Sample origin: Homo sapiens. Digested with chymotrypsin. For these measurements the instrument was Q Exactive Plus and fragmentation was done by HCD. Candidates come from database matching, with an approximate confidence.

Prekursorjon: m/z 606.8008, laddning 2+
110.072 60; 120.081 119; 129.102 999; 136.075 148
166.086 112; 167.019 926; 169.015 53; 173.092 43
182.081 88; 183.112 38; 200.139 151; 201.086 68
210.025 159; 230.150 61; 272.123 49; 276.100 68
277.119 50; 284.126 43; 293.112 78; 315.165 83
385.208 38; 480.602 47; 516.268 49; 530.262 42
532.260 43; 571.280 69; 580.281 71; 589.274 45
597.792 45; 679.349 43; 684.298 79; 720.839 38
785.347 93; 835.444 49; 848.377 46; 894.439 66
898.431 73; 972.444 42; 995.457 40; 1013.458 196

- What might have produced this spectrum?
  AKDLTKTC[Carbamidomethyl]EF
Estimated probability: 99%
Lower-ranked matches: nothing close

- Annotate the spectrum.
  imm F (120.081), y1+ (166.086), b2-NH3+ (183.112), b2+ (200.139), y2-H2O+ (277.119), b3+ (315.165), y9++ (571.280), precursor-H2O++ (597.792), y5+ (684.298), y6+ (785.347), y7+ (898.431), y8+ (1013.458)

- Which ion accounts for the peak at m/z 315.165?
  m/z: 315.165 | Ion: b3+ | Description: the first 3 residues (AKD), charge 1+

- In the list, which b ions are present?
  b2 and b3.

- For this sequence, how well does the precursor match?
  Expected m/z 606.8001; deviation +1.2 ppm.

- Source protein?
  Vacuolar protein sorting-associated protein 26C (VPS26C, O14972), residues 130 to 139.